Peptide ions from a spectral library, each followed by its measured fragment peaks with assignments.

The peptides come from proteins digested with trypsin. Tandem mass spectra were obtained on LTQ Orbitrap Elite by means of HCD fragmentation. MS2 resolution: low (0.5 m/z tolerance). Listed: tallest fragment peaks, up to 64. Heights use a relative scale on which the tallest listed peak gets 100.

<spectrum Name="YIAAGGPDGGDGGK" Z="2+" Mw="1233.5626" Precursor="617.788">
<mass>115.09 136.08 142.99 185.08 200.20 228.13 246.29 249.15 250.12 259.17 261.26 276.14 277.17 278.09 341.21 342.19 348.16 349.09 351.69 357.19 358.07 389.19 390.30 391.18 408.76 419.17 433.30 434.27 442.29 444.35 470.42 471.30 479.88 490.23 518.25 519.23 556.17 562.27 568.42 574.41 585.36 586.93 595.37 599.27 600.40 601.25 608.58 609.35 687.41 688.27 698.26 702.37 703.34 753.41 759.33 760.26 816.40 817.39 887.41 888.40 940.49 958.50 959.48 1035.58</mass>
<y>4 36 5 5 3 5 4 100 12 3 6 4 53 9 5 6 31 6 5 4 3 3 3 5 6 6 4 3 3 6 4 6 7 14 15 4 3 3 13 3 6 4 4 4 10 5 9 6 4 4 5 17 5 5 20 6 54 21 35 10 4 99 38 6</y>
<ann>"" "" "" "" "" "" "" "a2" "" "b2-18" "y3" "" "b2" "" "" "" "b3" "" "y8(2+)" "" "" "" "" "a4" "y10(2+)" "b4" "y5" "" "" "y11(2+)" "" "" "y12(2+)" "y6" "" "" "" "" "" "" "" "" "" "" "" "" "prec-18(2+)" "" "" "" "" "y8" "y8 isotope" "" "y9" "y9 isotope" "y10" "y10 isotope" "y11" "y11 isotope" "y12-18" "y12" "y12 isotope" ""</ann>
</spectrum>
ID confidence: 0.99

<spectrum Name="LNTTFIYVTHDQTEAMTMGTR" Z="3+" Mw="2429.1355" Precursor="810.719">
<mass>175.12 183.11 200.08 211.08 228.16 252.13 311.18 329.20 332.19 333.17 394.21 395.16 412.29 413.20 415.23 464.25 496.26 559.23 565.26 689.48 690.36 696.32 723.17 728.00 729.36 740.07 755.97 767.45 789.60 790.49 793.44 798.80 799.64 805.13 852.54 862.47 871.27 872.08 896.57 927.71 928.48 997.43 1001.28 1002.18 1008.64 1042.75 1051.82 1052.64 1093.29 1094.02 1102.37 1103.18 1107.61 1125.54 1150.60 1154.28 1159.34 1160.26 1240.60 1241.59 1377.73 1378.66 1478.74 1479.74</mass>
<y>8 12 9 18 44 11 9 15 9 10 12 11 14 14 8 8 12 8 20 29 8 13 8 8 8 39 8 38 34 9 13 11 12 24 17 9 100 34 13 81 33 11 94 45 15 13 60 29 11 10 98 49 8 11 12 11 19 15 18 12 14 9 12 13</y>
<ann>"y1" "" "a2" "b2-17" "b2" "" "b3-18" "b3" "" "y3" "" "" "b4-18" "b4-17" "" "y4" "" "b5-18" "y5" "y12(2+)" "" "y6" "" "" "" "y13(2+)" "" "y7" "y14(2+)" "" "" "" "" "prec-18(3+)" "" "" "y15(2+)" "" "y8" "y16(2+)" "" "y9" "y17(2+)" "" "" "y18-18(2+)" "y18(2+)" "" "" "" "y19(2+)" "" "" "y10" "" "" "y20(2+)" "" "y11" "y11 isotope" "y12" "y12 isotope" "y13" "y13 isotope"</ann>
</spectrum>
ID confidence: 0.99

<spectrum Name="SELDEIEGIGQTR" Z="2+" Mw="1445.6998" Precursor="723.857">
<mass>129.15 136.14 171.08 175.11 189.10 199.12 217.10 218.14 229.09 243.19 245.11 276.16 312.20 330.16 340.17 358.21 398.44 404.31 415.11 425.21 427.21 443.19 444.28 445.21 461.26 462.20 471.29 487.25 528.35 538.22 540.13 541.32 546.23 556.24 557.24 574.33 575.36 585.43 600.41 614.32 631.40 632.42 657.45 658.46 659.39 687.46 706.04 714.62 715.45 742.42 743.35 760.49 761.44 855.53 873.52 874.51 984.54 985.55 1002.54 1003.62 1117.58 1118.62 1230.71 1231.70</mass>
<y>6 6 6 8 30 4 68 4 12 5 17 10 6 18 5 25 4 7 4 5 10 10 5 17 55 14 4 5 4 5 4 4 5 13 4 27 5 4 4 4 85 17 5 4 4 5 4 4 4 7 5 100 29 4 53 19 6 4 33 13 54 20 19 8</y>
<ann>"" "" "" "y1" "a2" "b2-18" "b2" "" "" "" "" "y2" "b3-18" "b3" "" "" "" "y3" "" "" "b4-18" "y4-18" "" "b4" "y4" "y4 isotope" "" "" "" "" "" "" "a5" "b5-18" "b5-18 isotope" "y5 or b5" "" "" "" "y6-17" "y6" "y6 isotope" "" "" "" "b6" "" "" "" "y7-18" "" "y7" "y7 isotope" "" "y8" "y8 isotope" "y9-18" "" "y9" "y9 isotope" "y10" "y10 isotope" "y11" "y11 isotope"</ann>
</spectrum>
ID confidence: 0.99

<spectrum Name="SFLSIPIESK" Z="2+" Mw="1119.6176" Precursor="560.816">
<mass>120.13 129.13 130.12 133.01 136.17 145.13 147.08 159.08 173.10 183.09 187.14 199.15 201.12 207.12 208.10 211.16 231.10 234.18 235.13 277.18 296.22 300.13 322.26 337.82 340.22 345.12 348.20 357.45 363.25 411.46 417.24 427.33 435.32 502.34 528.66 530.43 540.61 542.51 543.26 546.58 548.59 555.10 573.34 574.30 592.38 610.43 663.19 674.39 686.52 687.48 690.43 705.49 710.47 711.28 719.69 728.71 746.03 754.38 767.19 773.44 774.46 776.55 886.57 887.55</mass>
<y>23 31 7 14 8 14 11 6 10 10 10 8 13 100 10 6 10 11 57 7 6 9 7 6 10 9 11 6 9 10 21 7 10 7 7 7 9 7 10 18 8 25 90 32 7 8 6 17 19 13 6 9 8 6 17 7 11 9 8 57 21 16 48 17</y>
<ann>"F immonium" "y1-18" "" "" "" "" "y1" "" "" "" "" "" "" "a2" "" "" "" "y2" "b2" "" "" "" "" "" "" "" "b3" "" "y3" "" "b4-18" "" "b4" "" "" "b5-18" "" "" "" "" "" "" "y5" "y5 isotope" "" "" "" "" "y6" "" "" "" "" "" "" "" "" "" "" "y7" "y7 isotope" "" "y8" ""</ann>
</spectrum>
ID confidence: 0.99